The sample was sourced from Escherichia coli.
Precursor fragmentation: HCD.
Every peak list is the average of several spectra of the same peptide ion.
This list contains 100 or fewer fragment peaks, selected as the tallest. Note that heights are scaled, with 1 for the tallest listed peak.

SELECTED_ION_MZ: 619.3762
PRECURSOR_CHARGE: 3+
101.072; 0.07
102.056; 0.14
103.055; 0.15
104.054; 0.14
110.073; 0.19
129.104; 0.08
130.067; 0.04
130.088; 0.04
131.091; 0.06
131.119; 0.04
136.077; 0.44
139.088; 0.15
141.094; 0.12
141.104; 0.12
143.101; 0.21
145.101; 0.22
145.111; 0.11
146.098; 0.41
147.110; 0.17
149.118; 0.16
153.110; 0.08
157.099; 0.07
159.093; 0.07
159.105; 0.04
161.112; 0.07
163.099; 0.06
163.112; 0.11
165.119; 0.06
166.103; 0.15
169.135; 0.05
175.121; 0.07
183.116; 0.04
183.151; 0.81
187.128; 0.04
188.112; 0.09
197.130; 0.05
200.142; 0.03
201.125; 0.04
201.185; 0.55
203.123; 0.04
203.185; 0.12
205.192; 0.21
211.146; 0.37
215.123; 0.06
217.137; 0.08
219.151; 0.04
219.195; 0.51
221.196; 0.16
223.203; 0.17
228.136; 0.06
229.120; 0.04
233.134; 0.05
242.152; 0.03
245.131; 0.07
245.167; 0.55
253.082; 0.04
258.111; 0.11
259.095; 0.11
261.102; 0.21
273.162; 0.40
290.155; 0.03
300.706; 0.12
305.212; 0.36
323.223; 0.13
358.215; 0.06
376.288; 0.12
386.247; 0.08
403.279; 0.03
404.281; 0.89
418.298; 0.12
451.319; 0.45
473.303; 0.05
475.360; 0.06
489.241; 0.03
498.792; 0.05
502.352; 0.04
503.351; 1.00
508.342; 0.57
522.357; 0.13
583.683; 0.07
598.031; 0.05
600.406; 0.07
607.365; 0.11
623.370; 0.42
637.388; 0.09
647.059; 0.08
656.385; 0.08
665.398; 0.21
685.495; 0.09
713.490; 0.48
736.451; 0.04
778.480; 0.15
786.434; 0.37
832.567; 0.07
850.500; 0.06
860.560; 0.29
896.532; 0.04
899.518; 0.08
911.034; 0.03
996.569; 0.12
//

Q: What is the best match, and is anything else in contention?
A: (itraq8)-VVPLFPIYDGK(itraq8)
Probability: 99%

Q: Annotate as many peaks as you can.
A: immonium Y (136.077); tag ion (305.212); internal PLF (358.215); a1 (376.288); b1 (404.281); y1 (451.319); a2 (475.360); internal PIYD (489.241); y6^2 (498.792); b2 (503.351); y2 (508.342); b3 (600.406); y3 (623.370); a4 (685.495); b4 (713.490); y4 (786.434); a5 (832.567); b5 (860.560); y5 (899.518); y6 (996.569)